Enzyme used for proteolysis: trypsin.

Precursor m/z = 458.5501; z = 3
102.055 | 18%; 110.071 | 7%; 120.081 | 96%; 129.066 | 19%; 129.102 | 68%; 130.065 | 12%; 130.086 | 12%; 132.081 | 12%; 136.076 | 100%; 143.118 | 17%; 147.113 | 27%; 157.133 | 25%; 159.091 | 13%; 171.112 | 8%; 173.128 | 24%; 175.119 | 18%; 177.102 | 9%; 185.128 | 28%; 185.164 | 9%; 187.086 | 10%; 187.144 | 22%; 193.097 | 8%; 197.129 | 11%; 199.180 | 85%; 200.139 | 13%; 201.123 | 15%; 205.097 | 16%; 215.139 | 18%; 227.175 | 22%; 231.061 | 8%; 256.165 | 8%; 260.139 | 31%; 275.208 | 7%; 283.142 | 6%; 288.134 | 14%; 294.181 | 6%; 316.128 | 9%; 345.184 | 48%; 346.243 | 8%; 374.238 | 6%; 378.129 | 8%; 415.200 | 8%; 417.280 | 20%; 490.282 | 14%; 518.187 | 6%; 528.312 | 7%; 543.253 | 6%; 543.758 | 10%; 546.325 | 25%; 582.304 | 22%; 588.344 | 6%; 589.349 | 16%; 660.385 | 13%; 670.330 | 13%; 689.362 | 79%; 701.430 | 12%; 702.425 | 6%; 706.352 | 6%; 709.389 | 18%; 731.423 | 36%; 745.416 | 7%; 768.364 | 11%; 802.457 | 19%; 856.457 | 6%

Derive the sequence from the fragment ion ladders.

Precursor (3+) at m/z 458.5501: neutral mass 1372.628 Da.

y ions read from the C-terminal end; the starting point is water plus a proton (19.018):
y1 147.113: +128.095 = K
y2 275.208: +128.095 = K
y3 346.243: +71.035 = A
y4 417.280: +71.037 = A
y5 546.325: +129.045 = E
y6 709.389: +163.064 = Y
y7 856.457: +147.068 = F
Delta mass, final y ion to intact peptide (MH+): 517.18 = an unread stretch

b ladder, starting at 1.007 for a proton, read from the N-terminus:
b2 288.134: +287.127 = maybe M + R, or T + W; order not shown
b4 518.187: +230.053 = a gap consistent with D + D

Result: {287.127}{230.053}FYEAAKK, incomplete where a mass is shown.

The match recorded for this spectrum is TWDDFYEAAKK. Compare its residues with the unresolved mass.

287.127 = TW (calculated 287.127)
230.053 = DD (calculated 230.054)
Its calculated mass is 1372.630 Da, and the precursor gives 1372.628.

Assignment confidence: firm
Explained peaks: {"136.08": "imm(Y)", "120.08": "imm(F)", "129.10": "y1-H2O", "260.14": "a2", "147.11": "y1", "546.33": "y5", "417.28": "y4", "102.06": "imm(E)", "709.39": "y6", "288.13": "b2", "159.09": "imm(W)", "130.09": "y1-NH3", "543.76": "y9++", "346.24": "y3", "378.13": "int(DDF)", "528.31": "y5-H2O", "275.21": "y2", "518.19": "b4", "856.46": "y7"}